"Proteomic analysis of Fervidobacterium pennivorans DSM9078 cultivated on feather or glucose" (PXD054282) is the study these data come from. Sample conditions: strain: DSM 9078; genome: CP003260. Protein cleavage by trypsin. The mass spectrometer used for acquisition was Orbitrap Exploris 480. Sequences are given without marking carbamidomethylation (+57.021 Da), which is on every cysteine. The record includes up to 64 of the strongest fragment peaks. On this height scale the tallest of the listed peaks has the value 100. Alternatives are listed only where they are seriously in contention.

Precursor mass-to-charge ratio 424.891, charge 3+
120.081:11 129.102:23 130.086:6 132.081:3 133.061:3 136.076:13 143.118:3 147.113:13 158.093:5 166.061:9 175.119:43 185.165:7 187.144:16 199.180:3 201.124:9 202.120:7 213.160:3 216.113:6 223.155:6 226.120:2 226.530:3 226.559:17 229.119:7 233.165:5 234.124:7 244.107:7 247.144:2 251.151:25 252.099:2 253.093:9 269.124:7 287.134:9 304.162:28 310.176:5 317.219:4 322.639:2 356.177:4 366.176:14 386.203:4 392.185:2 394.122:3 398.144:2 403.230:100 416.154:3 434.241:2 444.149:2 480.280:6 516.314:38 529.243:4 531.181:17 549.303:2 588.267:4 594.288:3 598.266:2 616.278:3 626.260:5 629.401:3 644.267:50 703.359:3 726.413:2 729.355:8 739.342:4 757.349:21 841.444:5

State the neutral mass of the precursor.
1271.651 Da. Working: subtract the proton mass 1.00728 from the m/z, then multiply by 3.

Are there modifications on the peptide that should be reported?
Nope.

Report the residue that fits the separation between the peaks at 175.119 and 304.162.
Between the peaks lies a gap of 129.043, matching glutamate (E), for which the residue mass is 129.043.

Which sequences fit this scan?
IHDYDLLVER
Certainty: very strong

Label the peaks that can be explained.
[(403.230, "y3"), (644.267, "b5"), (175.119, "y1"), (516.314, "y4"), (304.162, "y2"), (251.151, "b2"), (757.349, "b6"), (531.181, "internal HDYD"), (366.176, "b3"), (136.076, "immonium Y"), (287.134, "y2-17"), (201.124, "internal DL-28"), (253.093, "internal HD"), (729.355, "a6"), (229.119, "internal DL"), (185.165, "internal LV-28"), (202.120, "y3^2+"), (223.155, "a2"), (626.260, "b5-18"), (158.093, "y1-17"), (386.203, "y3-17"), (529.243, "b4"), (739.342, "b6-18"), (213.160, "internal LV"), (629.401, "y5"), (394.122, "internal DYD"), (416.154, "internal HDY"), (726.413, "y6-18"), (322.639, "b5^2+")]

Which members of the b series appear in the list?
b2, b3, b4, b5 and b6.